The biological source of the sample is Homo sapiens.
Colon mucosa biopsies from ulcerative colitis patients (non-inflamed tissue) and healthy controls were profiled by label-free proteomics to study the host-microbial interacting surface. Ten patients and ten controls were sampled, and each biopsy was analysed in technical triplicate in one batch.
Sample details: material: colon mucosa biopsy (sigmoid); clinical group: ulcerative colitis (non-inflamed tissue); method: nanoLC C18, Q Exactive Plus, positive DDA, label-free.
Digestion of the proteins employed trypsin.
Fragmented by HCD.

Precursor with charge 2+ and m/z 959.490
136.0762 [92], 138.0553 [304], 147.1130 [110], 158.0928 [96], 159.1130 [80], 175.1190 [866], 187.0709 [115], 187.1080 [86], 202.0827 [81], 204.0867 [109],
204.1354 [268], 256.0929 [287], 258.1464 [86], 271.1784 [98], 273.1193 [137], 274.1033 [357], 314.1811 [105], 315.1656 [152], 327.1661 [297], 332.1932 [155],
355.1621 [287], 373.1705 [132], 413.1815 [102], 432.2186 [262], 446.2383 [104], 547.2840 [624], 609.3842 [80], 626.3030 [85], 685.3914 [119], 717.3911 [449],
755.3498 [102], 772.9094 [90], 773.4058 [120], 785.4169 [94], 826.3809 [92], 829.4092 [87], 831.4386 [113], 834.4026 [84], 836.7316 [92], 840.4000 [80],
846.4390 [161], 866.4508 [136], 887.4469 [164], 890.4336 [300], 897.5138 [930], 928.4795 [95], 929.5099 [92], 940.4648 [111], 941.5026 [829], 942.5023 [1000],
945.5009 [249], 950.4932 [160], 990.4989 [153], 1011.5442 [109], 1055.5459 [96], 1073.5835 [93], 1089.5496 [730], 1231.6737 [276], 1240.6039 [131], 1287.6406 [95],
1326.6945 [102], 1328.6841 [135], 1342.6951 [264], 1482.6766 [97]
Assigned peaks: y1 147.1130; y2 204.1354; y3 332.1932; y4 446.2383; y5 547.2840; y7 717.3911; y8 846.4390; y9 945.5009; y10 1073.5835; y12 1231.6737; y15(2+) 772.9094; b2 187.0709; b3 274.1033; b4 373.1705; y2-NH3 187.1080; y3-H2O 314.1811; y3-NH3 315.1656; y8-NH3 829.4092; y9-NH3 928.4795; y13-NH3 1342.6951; b3-H2O 256.0929; b4-H2O 355.1621; b9-H2O 826.3809; b13-NH3 1240.6039; SVA internal 258.1464; y15(2+) M+1 773.4058
Leading candidate: ADSVANQGTKVEGITNQGK isolated at M+1
Est. probability: 0.85
Alternatives: something else [0.15]
Modifications: none; Elemental formula: C78H133N25O31; Calculated mass: 1915.9599 Da; Share of listed intensity explained: 37%; Backbone bonds with an ion: 13 of 18; Protein match: Ribosome-binding protein 1 (RRBP1, Q9P2E9); Location: 550-568; Stretches of unproven order: A1-D2, A5-Q7, G8-T9, G13-I14